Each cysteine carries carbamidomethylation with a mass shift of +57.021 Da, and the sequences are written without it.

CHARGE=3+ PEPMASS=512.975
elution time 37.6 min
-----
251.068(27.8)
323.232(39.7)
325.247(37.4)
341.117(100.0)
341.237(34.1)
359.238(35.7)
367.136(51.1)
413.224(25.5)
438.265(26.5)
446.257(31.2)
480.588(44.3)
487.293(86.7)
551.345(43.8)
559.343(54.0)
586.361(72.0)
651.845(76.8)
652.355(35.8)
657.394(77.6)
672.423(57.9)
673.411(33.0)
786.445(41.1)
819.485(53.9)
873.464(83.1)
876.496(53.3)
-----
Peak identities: 359.238: y3+ | 487.293: y4+ | 586.361: y5+ | 657.394: y6+ | 786.445: y7+ | 873.464: y8+ | 438.265: b5+ | 551.345: b6+
ID: VAVAPLLSEAVQLAR
How sure: high, 99%
PTMs: none
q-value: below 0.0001
Order not fixed by the main ion series: V1-P5, L13-R15

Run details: Source species: Myxococcus xanthus. Conditions of this sample: material: cells; treatment: biotin 100 µM and cephalexin 35 µg/ml; time: 4 h; medium: 1% CTT liquid medium; extract: streptavidin enrichment of biotinylated proteins, on-bead tryptic digest. Digestion was done with trypsin. Tandem mass spectra were obtained on Orbitrap Exploris 480 by means of HCD fragmentation.